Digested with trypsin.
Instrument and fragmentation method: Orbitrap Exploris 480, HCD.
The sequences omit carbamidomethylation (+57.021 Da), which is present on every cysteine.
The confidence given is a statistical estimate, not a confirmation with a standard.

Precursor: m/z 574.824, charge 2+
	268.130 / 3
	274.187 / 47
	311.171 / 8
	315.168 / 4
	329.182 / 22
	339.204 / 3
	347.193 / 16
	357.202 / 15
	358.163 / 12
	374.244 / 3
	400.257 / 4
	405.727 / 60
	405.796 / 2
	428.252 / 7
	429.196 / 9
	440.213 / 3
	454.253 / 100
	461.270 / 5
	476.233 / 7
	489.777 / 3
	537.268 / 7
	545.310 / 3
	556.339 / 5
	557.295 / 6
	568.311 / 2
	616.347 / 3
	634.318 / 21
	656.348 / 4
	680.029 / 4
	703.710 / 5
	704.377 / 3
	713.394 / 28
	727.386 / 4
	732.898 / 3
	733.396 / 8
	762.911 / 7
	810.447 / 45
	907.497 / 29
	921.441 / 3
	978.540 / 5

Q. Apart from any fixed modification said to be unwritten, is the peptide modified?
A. No modifications to list.

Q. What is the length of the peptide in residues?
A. Peptide length = 12 residues.

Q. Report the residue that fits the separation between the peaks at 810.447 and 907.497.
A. The separation is 97.050, consistent with proline (P) at residue mass 97.053.

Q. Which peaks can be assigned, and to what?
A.
m/z 274.187: y2
m/z 339.204: b4
m/z 357.202: y7^2
m/z 405.727: y8^2
m/z 440.213: PAGVD internal
m/z 454.253: y9^2
m/z 489.777: y10^2
m/z 537.268: PPAGVD internal
m/z 545.310: y5
m/z 616.347: y6
m/z 713.394: y7
m/z 810.447: y8
m/z 907.497: y9
m/z 978.540: y10

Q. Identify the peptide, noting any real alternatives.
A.
* VAAPPPAGVDVR: 0.99